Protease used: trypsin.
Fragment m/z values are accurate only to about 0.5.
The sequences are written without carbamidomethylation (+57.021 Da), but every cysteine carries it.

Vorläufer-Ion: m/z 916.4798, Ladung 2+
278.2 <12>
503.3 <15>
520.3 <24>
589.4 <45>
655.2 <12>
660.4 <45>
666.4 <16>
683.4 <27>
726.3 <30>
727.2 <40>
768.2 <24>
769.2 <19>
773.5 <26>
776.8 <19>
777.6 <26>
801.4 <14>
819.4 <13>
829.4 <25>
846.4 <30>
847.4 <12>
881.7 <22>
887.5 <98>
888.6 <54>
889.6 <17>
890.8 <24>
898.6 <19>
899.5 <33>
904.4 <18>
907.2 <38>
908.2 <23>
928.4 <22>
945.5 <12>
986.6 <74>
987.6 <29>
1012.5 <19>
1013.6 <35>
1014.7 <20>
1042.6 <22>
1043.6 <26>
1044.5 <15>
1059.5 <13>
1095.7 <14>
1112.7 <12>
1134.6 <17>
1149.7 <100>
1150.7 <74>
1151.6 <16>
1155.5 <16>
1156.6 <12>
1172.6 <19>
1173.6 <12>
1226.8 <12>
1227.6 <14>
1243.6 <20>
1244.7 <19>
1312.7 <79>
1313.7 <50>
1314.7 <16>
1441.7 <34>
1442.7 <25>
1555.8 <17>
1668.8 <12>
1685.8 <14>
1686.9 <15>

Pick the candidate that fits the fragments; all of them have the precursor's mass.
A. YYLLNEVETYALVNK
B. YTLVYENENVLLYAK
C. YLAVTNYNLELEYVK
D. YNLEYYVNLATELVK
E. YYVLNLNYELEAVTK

(D)
The b and y ions that match come to 2 for A, 4 for B, 3 for C, 19 for D and 5 for E.

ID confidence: 99%
Marked peaks:
mz,ion
278.2,b2
503.3,b4-NH3
520.3,b4
589.4,y5
655.2,a5
660.4,y6
666.4,b5-NH3
683.4,b5
773.5,y7
829.4,b6-NH3
846.4,b6
847.4,b6 M+1
887.5,y8
888.6,y8 M+1
907.2,parent-H2O(2+)
928.4,b7-NH3
945.5,b7
986.6,y9
987.6,y9 M+1
1059.5,b8
1149.7,y10
1150.7,y10 M+1
1155.5,b9-NH3
1156.6,b9-NH3 M+1
1172.6,b9
1173.6,b9 M+1
1243.6,b10
1244.7,b10 M+1
1312.7,y11
1313.7,y11 M+1
1441.7,y12
1442.7,y12 M+1
1668.8,y14 or b14-NH3
1685.8,b14
1686.9,b14 M+1